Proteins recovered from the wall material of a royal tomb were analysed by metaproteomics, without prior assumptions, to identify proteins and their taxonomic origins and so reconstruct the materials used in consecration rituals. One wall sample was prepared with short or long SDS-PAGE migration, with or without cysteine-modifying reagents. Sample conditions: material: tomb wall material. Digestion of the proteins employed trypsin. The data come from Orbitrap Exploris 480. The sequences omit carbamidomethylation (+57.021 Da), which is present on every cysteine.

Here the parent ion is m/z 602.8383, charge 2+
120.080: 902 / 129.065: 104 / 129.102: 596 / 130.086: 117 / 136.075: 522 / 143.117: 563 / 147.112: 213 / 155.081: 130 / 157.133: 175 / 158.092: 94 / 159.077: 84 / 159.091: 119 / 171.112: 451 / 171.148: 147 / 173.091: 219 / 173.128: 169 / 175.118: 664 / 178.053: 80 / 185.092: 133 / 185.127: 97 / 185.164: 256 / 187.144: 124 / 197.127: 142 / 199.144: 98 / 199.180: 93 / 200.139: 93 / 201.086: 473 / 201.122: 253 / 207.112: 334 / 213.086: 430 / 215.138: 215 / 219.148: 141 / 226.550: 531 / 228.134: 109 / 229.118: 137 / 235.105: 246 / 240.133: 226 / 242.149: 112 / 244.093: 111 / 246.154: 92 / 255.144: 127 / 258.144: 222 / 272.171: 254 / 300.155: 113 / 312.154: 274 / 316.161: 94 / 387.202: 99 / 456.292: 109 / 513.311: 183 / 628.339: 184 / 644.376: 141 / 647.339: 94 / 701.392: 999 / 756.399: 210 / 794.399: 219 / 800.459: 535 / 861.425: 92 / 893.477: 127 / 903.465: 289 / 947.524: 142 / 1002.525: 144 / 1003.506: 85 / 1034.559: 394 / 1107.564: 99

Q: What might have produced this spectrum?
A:
#1 AVSFVGSTPIAR: confident

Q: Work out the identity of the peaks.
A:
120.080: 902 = Imm-F / 129.065: 104 = ? / 129.102: 596 = ? / 130.086: 117 = ? / 136.075: 522 = ? / 143.117: 563 = a2 / 147.112: 213 = ? / 155.081: 130 = ? / 157.133: 175 = ? / 158.092: 94 = y1-NH3 / 159.077: 84 = ? / 159.091: 119 = ? / 171.112: 451 = b2 / 171.148: 147 = ? / 173.091: 219 = ? / 173.128: 169 = ? / 175.118: 664 = y1 / 178.053: 80 = ? / 185.092: 133 = ? / 185.127: 97 = ? / 185.164: 256 = ? / 187.144: 124 = ? / 197.127: 142 = ? / 199.144: 98 = ? / 199.180: 93 = ? / 200.139: 93 = ? / 201.086: 473 = ? / 201.122: 253 = ? / 207.112: 334 = ? / 213.086: 430 = ? / 215.138: 215 = ? / 219.148: 141 = ? / 226.550: 531 = ? / 228.134: 109 = ? / 229.118: 137 = ? / 235.105: 246 = ? / 240.133: 226 = b3-H2O / 242.149: 112 = ? / 244.093: 111 = ? / 246.154: 92 = y2 / 255.144: 127 = ? / 258.144: 222 = b3 / 272.171: 254 = ? / 300.155: 113 = ? / 312.154: 274 = ? / 316.161: 94 = ? / 387.202: 99 = b4-H2O / 456.292: 109 = y4 / 513.311: 183 = ? / 628.339: 184 = ? / 644.376: 141 = y6 / 647.339: 94 = ? / 701.392: 999 = y7 / 756.399: 210 = ? / 794.399: 219 = ? / 800.459: 535 = y8 / 861.425: 92 = ? / 893.477: 127 = ? / 903.465: 289 = ? / 947.524: 142 = y9 / 1002.525: 144 = ? / 1003.506: 85 = ? / 1034.559: 394 = y10 / 1107.564: 99 = ?

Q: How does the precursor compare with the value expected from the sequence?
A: The error is +0.7 ppm relative to the theoretical m/z of 602.8379.